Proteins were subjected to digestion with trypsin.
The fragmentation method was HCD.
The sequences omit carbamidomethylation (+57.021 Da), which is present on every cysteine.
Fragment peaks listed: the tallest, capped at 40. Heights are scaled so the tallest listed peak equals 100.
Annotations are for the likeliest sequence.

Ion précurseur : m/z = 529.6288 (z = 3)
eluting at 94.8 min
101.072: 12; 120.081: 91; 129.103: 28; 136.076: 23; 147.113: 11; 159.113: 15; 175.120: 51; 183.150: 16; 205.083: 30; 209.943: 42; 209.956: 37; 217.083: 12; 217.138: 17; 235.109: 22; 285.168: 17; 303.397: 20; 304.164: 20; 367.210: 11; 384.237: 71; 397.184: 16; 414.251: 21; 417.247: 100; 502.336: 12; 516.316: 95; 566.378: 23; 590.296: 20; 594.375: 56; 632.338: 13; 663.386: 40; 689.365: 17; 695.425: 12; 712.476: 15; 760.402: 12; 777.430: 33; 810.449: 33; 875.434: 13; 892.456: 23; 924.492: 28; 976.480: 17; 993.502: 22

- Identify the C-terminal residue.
  Residue: arginine (R).

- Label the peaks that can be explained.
  - y1 +R, 175.120
- y2 +E, 304.164
- y3 +I, 417.247
- y4 +V, 516.316
- y5 +F, 663.386
- y6 +N, 777.430
- y7 +D, 892.456
- y8 +T, 993.502
- b2 +QR, 285.168
- b3 +V, 384.237
- b5 +PI, 594.375
- b6 +T, 695.425
- b7 +D, 810.449
- b8 +N, 924.492
- y6-NH3, 760.402
- y7-NH3, 875.434
- y8-NH3, 976.480
- b3-NH3, 367.210
- a1, 101.072
- a5, 566.378
- internal TD, 217.083
- immonium F, 120.081

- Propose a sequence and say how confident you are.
  QRVPITDNFVIER
Assignment confidence: very strong
Alternatives: n/a